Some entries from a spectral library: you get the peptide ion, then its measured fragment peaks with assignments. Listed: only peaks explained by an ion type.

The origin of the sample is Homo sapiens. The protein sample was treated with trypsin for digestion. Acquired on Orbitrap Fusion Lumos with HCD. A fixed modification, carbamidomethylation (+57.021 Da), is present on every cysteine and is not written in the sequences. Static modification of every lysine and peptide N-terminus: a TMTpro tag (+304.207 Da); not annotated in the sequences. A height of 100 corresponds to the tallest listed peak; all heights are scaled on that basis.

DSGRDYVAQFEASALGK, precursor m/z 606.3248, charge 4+
120.080	20	F immonium
277.118	6	internal FE
305.214	3	intact tag
311.216	3	y3++
418.215	2	b5++
420.241	6	b1+
451.320	27	y1+
499.746	3	b6++
500.248	3	b6++ isotope
508.341	100	y2+
549.280	12	b7++
549.782	12	b7++ isotope
584.799	19	b8++
621.425	24	y3+
648.828	58	b9++
649.329	71	b9++ isotope
692.462	4	y4+
722.362	21	b10++
722.863	36	b10++ isotope
762.467	3	y5-NH3+
779.493	4	y5+
786.883	24	b11++
822.401	11	b12++
856.912	18	b13-H2O++
865.918	11	b13++
892.431	4	b14-H2O++
892.932	14	b14-NH3++
901.435	2	b14++
ID confidence: secure